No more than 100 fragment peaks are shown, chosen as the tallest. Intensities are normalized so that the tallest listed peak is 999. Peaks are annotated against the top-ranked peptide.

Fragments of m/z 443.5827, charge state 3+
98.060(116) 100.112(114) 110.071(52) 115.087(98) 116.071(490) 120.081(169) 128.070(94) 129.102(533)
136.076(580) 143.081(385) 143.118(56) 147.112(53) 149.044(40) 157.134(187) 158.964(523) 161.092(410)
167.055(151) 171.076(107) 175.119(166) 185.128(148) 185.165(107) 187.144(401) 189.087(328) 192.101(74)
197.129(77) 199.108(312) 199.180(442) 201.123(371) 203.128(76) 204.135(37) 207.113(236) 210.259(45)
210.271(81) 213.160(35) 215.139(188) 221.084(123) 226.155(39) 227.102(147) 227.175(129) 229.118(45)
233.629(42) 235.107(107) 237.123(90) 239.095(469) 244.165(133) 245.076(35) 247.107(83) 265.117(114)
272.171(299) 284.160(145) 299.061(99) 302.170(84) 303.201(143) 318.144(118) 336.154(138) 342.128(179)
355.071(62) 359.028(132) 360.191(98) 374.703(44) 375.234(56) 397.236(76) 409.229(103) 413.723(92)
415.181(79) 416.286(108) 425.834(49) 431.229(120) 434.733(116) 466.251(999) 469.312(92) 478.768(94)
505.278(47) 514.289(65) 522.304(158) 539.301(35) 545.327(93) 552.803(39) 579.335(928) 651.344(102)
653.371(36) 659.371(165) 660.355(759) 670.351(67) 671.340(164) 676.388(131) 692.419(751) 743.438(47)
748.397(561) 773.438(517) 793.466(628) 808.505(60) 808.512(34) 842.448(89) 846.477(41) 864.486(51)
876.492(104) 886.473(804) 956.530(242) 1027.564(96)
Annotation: immonium H at 110.071; immonium Y at 136.076; a(2) at 161.092; b(2)-H2O at 171.076; y(1) at 175.119; b(2) at 189.087; y(4)(2+) at 233.629; y(2) at 272.171; b(3)-H2O at 284.160; b(3) at 302.170; internal-AYT-H2O at 318.144; internal-AYT at 336.154; y(7)(2+) at 397.236; y(3) at 409.229; y(4) at 466.251; y(8)(2+) at 478.768; y(9)-H2O(2+) at 505.278; y(9)(2+) at 514.289; y(5) at 579.335; y(6) at 692.419; y(7) at 793.466; y(8) at 956.530; y(9) at 1027.564
Potential peptides:
- STLAYTLLGHPR, probability 0.99
Calculated monoisotopic mass: 1327.7248 Da
Intensity explained: 34%
Bonds covered: 10 of 11
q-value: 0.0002
Source protein: Component of SufBCD complex, ATP-binding component of ABC superfamily (sufC, A0A2K5AP73)
Taxon: Candidatus Nitrosocaldus

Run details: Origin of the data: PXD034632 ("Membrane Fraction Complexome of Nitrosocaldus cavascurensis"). Sample organism: Candidatus Nitrosocaldus cavascurensis. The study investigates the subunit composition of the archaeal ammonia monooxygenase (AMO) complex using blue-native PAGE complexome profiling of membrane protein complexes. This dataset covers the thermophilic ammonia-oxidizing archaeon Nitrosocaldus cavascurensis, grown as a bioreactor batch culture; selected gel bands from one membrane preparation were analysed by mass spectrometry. Experimental condition: material: cell membrane fraction; medium: freshwater medium with 1 mM ammonium chloride and 1 mM pyruvate; setting: bioreactor batch culture at 68 °C, pH 7.0; extract: n-dodecyl-beta-D-maltoside solubilized membrane proteins, blue-native PAGE gel bands. The digest was prepared with trypsin. Instrument of acquisition: Q Exactive HF. These are deconvoluted peaks, so an ion of higher charge, the precursor included, can appear at its 1+ m/z.